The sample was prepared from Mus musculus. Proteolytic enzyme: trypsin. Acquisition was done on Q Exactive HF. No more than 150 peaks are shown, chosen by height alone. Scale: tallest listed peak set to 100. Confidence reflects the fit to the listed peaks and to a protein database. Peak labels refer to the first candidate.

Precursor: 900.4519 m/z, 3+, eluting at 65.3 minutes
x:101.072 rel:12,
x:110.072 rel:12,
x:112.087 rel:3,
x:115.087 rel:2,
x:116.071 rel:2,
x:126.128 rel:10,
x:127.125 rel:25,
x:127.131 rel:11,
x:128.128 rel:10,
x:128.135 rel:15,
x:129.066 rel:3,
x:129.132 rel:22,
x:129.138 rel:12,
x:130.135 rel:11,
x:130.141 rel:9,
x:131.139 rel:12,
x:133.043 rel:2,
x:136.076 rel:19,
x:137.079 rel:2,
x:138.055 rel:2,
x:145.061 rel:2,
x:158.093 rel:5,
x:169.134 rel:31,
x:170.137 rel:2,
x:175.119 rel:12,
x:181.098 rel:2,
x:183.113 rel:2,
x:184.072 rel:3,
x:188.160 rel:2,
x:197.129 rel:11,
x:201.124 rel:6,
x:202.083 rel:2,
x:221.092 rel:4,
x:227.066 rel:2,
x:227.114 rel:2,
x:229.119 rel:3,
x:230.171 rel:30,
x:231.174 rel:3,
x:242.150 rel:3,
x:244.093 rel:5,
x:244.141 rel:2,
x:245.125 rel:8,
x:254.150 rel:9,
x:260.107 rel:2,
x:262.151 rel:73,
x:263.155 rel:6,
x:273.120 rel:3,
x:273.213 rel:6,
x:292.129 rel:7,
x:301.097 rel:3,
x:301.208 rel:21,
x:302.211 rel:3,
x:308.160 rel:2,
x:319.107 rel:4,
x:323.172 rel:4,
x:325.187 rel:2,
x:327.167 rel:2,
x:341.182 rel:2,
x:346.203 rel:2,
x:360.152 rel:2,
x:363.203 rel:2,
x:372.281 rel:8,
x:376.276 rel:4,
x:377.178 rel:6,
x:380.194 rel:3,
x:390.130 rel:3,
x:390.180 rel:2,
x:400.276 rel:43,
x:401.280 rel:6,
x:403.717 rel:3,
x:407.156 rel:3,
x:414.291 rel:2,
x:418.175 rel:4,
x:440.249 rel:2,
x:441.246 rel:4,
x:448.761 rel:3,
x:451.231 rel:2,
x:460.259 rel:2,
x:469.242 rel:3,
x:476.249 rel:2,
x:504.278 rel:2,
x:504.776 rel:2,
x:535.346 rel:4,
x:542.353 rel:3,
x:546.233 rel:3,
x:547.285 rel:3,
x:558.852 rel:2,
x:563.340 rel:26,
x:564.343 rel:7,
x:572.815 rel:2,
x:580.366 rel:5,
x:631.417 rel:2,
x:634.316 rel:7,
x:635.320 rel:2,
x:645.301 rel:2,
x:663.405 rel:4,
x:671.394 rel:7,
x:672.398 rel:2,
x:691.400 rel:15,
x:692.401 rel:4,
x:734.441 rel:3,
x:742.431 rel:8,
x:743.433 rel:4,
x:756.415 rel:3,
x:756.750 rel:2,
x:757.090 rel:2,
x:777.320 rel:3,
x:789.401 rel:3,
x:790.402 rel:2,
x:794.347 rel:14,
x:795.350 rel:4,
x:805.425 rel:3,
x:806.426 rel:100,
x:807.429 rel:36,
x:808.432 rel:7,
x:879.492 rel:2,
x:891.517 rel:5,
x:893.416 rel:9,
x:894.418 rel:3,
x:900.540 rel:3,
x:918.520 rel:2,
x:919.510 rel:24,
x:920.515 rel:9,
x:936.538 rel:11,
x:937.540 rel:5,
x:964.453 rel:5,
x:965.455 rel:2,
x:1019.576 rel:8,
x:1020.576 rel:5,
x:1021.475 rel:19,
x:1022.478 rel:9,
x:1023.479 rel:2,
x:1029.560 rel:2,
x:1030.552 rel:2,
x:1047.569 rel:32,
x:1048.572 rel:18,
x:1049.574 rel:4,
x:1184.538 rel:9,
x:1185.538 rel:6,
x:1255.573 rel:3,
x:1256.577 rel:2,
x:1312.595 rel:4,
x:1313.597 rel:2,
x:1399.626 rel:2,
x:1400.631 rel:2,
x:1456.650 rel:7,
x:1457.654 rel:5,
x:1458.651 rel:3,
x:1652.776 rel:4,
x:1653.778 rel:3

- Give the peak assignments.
  175.12 [y1 +R], 262.15 [y2 +S], 377.18 [y3 +D], 476.25 [y4 +V], 547.29 [y5 +A], 634.32 [y6 +S], 794.35 [y7 +C[Carbamidomethyl]], 893.42 [y8 +V], 964.45 [y9 +A], 1021.48 [y10 +G], 1184.54 [y11 +Y], 1255.57 [y12 +A], 1312.60 [y13 +G], 1399.63 [y14 +S], 1456.65 [y15 +G], 1652.78 [y17 +PV], 301.21 [b1 +[TMT6plex]-A], 400.28 [b2 +V], 563.34 [b3 +Y], 691.40 [b4 +Q], 806.43 [b5 +D], 919.51 [b6 +L], 1047.57 [b7 +Q], 158.09 [y1-NH3], 244.14 [y2-H2O], 245.13 [y2-NH3], 360.15 [y3-NH3], 777.32 [y7-NH3], 789.40 [b5-NH3], 1029.56 [b7-H2O], 273.21 [a1], 372.28 [a2], 535.35 [a3], 663.41 [a4], 891.52 [a6], 1019.58 [a7], 129.07 [int(GA)], 145.06 [int(GS)], 169.13 [int(PV-CO)], 184.07 [int(GSG-H2O)], 197.13 [int(PV)], 201.12 [int(DL-CO)], 202.08 [int(GSG)], 221.09 [int(YG)], 229.12 [int(DL)], 242.15 [int(LQ)], 244.09 [int(QD)], 254.15 [int(PVG)], 260.11 [int(VC[Carbamidomethyl])], 273.12 [int(GSGA)], 292.13 [int(YQ)], 301.10 [int(C[Carbamidomethyl]SA-H2O)], 319.11 [int(C[Carbamidomethyl]SA)], 325.19 [int(QPV)], 341.18 [int(PVGS)], 407.16 [int(YQD)], 418.18 [int(AVC[Carbamidomethyl]S)], 469.24 [int(PVGSGA)], 101.07 [imm(Q)], 112.09 [imm(R-NH3)], 133.04 [imm(C(cam))], 136.08 [imm(Y)], 230.17 [whole tag], 126.13 [reporter], 127.13 [reporter], 127.13 [reporter], 128.13 [reporter], 128.14 [reporter], 129.13 [reporter], 129.14 [reporter], 130.14 [reporter], 130.14 [reporter], 131.14 [reporter], 137.08 [imm(Y) M+1], 170.14 [int(PV-CO) M+1], 231.17 [whole tag M+1], 263.16 [y2 M+1], 302.21 [b1 M+1], 401.28 [b2 M+1], 564.34 [b3 M+1], 635.32 [y6 M+1], 692.40 [b4 M+1], 790.40 [b5-NH3 M+1], 795.35 [y7 M+1], 807.43 [b5 M+1], 808.43 [b5 M+2], 894.42 [y8 M+1], 920.52 [b6 M+1], 965.46 [y9 M+1], 1020.58 [a7 M+1], 1022.48 [y10 M+1], 1023.48 [y10 M+2], 1048.57 [b7 M+1], 1049.57 [b7 M+2], 1185.54 [y11 M+1], 1256.58 [y12 M+1], 1313.60 [y13 M+1], 1400.63 [y14 M+1], 1457.65 [y15 M+1], 1458.65 [y15 M+2], 1653.78 [y17 M+1]

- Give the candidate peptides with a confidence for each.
  [TMT6plex]-AVYQDLQPVGSGAYGAVC[Carbamidomethyl]SAVDSR
Probability correct: 99%

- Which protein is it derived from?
  Mitogen-activated protein kinase 12 (Mapk12, O08911), residues 25 to 48.

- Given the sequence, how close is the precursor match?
  The mass error is +4.3 ppm, as the calculated m/z is 900.4481.